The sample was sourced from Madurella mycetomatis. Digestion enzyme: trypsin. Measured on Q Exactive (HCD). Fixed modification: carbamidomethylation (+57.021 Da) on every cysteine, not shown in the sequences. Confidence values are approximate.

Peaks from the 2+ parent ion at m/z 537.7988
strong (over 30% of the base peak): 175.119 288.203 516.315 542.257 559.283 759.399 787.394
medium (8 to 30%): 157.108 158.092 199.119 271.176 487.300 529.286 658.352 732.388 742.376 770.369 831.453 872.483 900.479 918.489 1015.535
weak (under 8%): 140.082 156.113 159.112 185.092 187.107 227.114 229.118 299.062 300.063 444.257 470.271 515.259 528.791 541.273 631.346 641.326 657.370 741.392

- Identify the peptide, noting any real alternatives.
  RSVTDVEIR
Posterior probability: 99%
Could also be: none

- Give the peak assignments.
  - 175.12: y1
- 288.20: y2
- 516.32: y4
- 631.35: y5
- 732.39: y6
- 831.45: y7
- 918.49: y8
- 444.26: b4
- 559.28: b5
- 658.35: b6
- 787.39: b7
- 900.48: b8
- 157.11: y1-18
- 158.09: y1-17
- 271.18: y2-17
- 227.11: b2-17
- 541.27: b5-18
- 542.26: b5-17
- 641.33: b6-17
- 770.37: b7-17
- 759.40: a7
- 872.48: a8
- 528.79: p-18(2+)
- 529.29: p-17(2+)
- 159.11: internal SV-28
- 187.11: internal SV
- 229.12: internal VE

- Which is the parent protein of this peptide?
  Cell division control protein 48 (MMYC01_207717, A0A175VYV0), residues 757 to 765.